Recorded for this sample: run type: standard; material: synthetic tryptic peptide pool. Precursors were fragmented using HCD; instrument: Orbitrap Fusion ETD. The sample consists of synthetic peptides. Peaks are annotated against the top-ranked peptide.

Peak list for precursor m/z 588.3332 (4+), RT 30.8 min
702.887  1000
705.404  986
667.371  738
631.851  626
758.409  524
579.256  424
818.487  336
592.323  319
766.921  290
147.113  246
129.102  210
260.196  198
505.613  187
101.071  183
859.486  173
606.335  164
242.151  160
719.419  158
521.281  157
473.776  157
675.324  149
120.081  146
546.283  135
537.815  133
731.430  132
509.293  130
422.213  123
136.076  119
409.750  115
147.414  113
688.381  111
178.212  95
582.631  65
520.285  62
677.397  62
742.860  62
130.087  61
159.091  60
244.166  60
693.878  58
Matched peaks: imm Q (101.07), y1-H2O (129.10), y1-NH3 (130.09), y1 (147.11), internal-LQ (242.15), y2 (260.20), b8^2+ (409.75), b4 (422.21), b9^2+ (473.78), b10^2+ (509.29), b5 (521.28), y9^2+ (537.82), b6 (592.32), y11^2+ (631.85), y12^2+ (667.37), b7-NH3 (688.38), y13-H2O^2+ (693.88), y13^2+ (702.89), b7 (705.40), y6 (731.43), y14-NH3^2+ (758.41), y14^2+ (766.92), b8 (818.49), y7 (859.49)
Best hit: VANHVALLQAASTSKQQETLIK (99%)
Modifications: none | Molecular formula: C102H176N30O33 | Calculated monoisotopic mass: 2349.3016 Da | Mass error: +0.9 ppm | Bonds covered: 13 of 21 | Neutral mass: 2349.304 Da